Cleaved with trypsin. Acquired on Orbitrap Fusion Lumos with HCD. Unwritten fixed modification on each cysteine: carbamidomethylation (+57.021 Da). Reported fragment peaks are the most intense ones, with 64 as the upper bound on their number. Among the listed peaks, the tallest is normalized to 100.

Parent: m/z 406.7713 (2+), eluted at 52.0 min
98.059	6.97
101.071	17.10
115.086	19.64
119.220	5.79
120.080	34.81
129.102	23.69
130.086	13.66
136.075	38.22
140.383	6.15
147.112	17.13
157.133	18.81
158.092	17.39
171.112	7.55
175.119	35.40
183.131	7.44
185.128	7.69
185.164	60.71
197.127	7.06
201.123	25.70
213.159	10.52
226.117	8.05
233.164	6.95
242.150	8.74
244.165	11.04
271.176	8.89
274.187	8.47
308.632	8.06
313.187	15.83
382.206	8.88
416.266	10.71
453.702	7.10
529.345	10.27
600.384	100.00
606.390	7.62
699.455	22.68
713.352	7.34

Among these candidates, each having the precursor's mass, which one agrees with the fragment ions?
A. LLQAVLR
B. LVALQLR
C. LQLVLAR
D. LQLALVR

Best fit: B

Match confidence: 99%
Assigned peaks: {"Q immonium": 101.07, "int(AL-CO)": 157.13, "y1-NH3+": 158.09, "int(VA)": 171.11, "y1+": 175.12, "int(AL)": 185.13, "a2+": 185.16, "b2+": 213.16, "int(LQ)": 242.15, "y2-NH3+": 271.18, "int(ALQ)": 313.19, "y3+": 416.27, "y4+": 529.35, "y5+": 600.38, "y6+": 699.46}